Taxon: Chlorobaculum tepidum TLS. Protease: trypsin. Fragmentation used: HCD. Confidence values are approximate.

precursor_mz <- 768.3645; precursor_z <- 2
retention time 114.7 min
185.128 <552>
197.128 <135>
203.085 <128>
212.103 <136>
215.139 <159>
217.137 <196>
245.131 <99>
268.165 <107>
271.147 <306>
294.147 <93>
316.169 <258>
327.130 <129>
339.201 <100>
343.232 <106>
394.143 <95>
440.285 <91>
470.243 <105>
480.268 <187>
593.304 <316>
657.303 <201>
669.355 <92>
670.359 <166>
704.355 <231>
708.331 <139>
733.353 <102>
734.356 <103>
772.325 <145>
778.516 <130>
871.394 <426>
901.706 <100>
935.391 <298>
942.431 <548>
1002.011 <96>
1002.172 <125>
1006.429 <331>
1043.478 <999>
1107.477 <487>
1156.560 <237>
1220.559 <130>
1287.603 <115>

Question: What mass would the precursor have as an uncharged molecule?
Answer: Taking the proton mass 1.00728 off the m/z and then multiplying by 2 gives 1534.714 Da.

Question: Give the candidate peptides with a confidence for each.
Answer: IAMLTAYDYTM(ox)AR (99%)

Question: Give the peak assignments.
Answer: y(9)-CH4SO at 1043.478; b(2) at 185.128; y(8)-CH4SO at 942.431; y(9) at 1107.477; y(7)-CH4SO at 871.394; y(8) at 1006.429; y(5)-CH4SO at 593.304; y(7) at 935.391; b(3) at 316.169; y(10)-CH4SO at 1156.560; y(5) at 657.303; y(6) at 772.325; y(6)-CH4SO at 708.331; y(10) at 1220.559; y(11)-CH4SO at 1287.603